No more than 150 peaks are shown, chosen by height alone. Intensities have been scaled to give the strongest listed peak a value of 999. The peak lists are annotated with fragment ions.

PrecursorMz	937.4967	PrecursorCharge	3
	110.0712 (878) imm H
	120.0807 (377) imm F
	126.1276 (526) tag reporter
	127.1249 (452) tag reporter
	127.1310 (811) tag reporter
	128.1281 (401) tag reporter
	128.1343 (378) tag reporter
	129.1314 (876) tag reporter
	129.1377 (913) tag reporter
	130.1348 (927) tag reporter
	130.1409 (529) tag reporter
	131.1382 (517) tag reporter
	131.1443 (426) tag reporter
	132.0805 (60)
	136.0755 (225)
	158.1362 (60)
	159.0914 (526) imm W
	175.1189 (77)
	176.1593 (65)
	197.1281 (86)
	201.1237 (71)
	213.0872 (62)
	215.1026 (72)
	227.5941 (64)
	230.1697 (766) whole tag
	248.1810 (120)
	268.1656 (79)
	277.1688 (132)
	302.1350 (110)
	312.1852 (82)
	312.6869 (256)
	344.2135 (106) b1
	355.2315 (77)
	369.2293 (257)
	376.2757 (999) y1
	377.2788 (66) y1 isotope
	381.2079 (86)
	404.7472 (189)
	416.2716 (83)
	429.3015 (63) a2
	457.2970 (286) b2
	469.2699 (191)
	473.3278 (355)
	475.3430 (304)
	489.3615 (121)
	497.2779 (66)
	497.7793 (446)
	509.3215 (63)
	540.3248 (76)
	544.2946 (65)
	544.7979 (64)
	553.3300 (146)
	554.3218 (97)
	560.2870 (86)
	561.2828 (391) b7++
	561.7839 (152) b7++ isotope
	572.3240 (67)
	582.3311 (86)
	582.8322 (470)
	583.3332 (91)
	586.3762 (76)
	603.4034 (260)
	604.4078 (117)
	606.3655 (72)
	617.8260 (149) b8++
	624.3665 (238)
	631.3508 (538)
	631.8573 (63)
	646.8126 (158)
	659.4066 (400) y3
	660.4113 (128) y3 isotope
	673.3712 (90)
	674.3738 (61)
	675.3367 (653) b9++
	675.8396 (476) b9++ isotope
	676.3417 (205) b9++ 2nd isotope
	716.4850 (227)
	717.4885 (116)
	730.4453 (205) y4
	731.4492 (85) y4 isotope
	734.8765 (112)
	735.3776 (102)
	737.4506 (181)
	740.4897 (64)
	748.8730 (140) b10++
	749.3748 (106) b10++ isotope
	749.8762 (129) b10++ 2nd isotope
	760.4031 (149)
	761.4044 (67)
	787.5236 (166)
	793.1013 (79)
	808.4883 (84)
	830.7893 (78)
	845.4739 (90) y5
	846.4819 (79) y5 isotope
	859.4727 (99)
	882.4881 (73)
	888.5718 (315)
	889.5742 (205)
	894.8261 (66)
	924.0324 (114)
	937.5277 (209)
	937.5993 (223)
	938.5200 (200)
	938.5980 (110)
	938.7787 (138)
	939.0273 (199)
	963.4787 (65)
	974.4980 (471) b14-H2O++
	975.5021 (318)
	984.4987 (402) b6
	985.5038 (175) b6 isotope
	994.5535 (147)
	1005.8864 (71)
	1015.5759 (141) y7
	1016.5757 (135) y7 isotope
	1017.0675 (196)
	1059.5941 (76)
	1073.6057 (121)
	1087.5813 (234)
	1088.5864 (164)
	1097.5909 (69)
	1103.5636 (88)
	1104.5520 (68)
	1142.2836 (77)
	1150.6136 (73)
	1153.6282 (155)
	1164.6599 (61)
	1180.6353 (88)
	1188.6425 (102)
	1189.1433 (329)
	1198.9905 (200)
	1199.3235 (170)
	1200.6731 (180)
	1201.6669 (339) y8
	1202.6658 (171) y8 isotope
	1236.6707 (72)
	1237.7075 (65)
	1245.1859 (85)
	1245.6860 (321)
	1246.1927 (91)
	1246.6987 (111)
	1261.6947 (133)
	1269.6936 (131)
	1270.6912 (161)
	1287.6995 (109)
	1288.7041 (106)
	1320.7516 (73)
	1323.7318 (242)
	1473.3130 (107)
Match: (tmt)-NIPEWDHLDFIWGLDAPWK(tmt)
Probability: 98%
Also possible: none
Modified residues: a TMT 6/10/11-plex tag on the N-terminus and a TMT 6/10/11-plex tag on K19; Formula: C130[13C]8H194N28[15N]2O33; Calculated mass: 2809.4634 Da; Error: +1.7 ppm; Cleavages seen: 13 of 18; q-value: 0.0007; From protein: Lysosomal acid lipase/cholesteryl ester hydrolase (Lipa, Q9Z0M5); Location: 366-384; Species: Mus musculus; Neutral mass: 2809.468 Da; Order not shown by the fragments: P3-D6, G13-L14, P17-W18

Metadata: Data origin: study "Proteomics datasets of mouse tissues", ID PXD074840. The sample was obtained from Mus musculus. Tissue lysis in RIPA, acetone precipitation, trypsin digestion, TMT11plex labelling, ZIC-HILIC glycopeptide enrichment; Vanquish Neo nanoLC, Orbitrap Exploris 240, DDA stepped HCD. Protein cleavage by trypsin. The instrument was Orbitrap Exploris 240, and the fragmentation method was HCD.